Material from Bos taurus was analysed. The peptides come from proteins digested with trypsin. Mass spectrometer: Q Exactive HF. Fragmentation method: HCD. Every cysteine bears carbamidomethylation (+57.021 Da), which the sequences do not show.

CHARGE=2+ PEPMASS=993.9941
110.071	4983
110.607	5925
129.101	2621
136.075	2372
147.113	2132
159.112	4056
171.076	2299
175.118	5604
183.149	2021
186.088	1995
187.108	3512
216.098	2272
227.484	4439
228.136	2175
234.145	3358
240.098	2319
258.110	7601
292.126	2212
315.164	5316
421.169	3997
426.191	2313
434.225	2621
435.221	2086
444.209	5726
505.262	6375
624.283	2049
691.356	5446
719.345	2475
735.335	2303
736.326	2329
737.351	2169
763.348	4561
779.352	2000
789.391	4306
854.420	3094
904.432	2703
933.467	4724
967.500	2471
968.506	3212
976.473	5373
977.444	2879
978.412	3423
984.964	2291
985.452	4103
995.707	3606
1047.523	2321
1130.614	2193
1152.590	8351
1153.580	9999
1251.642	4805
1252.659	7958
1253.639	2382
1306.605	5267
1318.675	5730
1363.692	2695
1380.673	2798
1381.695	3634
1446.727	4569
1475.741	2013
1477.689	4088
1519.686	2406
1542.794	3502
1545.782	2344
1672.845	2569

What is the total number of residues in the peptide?
It has 18 residues.

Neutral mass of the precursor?
Take the m/z, subtract 1.00728, multiply what remains by 2, and you get 1985.974 Da.

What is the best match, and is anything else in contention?
SVEEYQVGQLYSVAEASK [99%]

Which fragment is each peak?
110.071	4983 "?"
110.607	5925 "?"
129.101	2621 "y1-H2O"
136.075	2372 "Y immonium"
147.113	2132 "y1"
159.112	4056 "a2"
171.076	2299 "?"
175.118	5604 "?"
183.149	2021 "?"
186.088	1995 "?"
187.108	3512 "b2"
216.098	2272 "?"
227.484	4439 "?"
228.136	2175 "?"
234.145	3358 "y2"
240.098	2319 "?"
258.110	7601 "?"
292.126	2212 "?"
315.164	5316 "?"
421.169	3997 "internal EYQ"
426.191	2313 "?"
434.225	2621 "y4"
435.221	2086 "?"
444.209	5726 "?"
505.262	6375 "y5"
624.283	2049 "?"
691.356	5446 "y7"
719.345	2475 "?"
735.335	2303 "?"
736.326	2329 "b6"
737.351	2169 "?"
763.348	4561 "?"
779.352	2000 "?"
789.391	4306 "?"
854.420	3094 "y8"
904.432	2703 "?"
933.467	4724 "?"
967.500	2471 "y9"
968.506	3212 "?"
976.473	5373 "?"
977.444	2879 "?"
978.412	3423 "?"
984.964	2291 "prec-H2O²⁺"
985.452	4103 "?"
995.707	3606 "?"
1047.523	2321 "?"
1130.614	2193 "?"
1152.590	8351 "y11"
1153.580	9999 "?"
1251.642	4805 "y12"
1252.659	7958 "?"
1253.639	2382 "?"
1306.605	5267 "?"
1318.675	5730 "?"
1363.692	2695 "?"
1380.673	2798 "?"
1381.695	3634 "?"
1446.727	4569 "?"
1475.741	2013 "?"
1477.689	4088 "?"
1519.686	2406 "?"
1542.794	3502 "y14"
1545.782	2344 "?"
1672.845	2569 "?"

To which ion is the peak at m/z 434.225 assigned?
That peak, m/z 434.225, is y4: the last 4 residues (EASK), charge 1+.

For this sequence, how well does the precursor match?
Since the calculated m/z is 993.9864, the error works out to +7.8 ppm.

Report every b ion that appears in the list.
b2 and b6.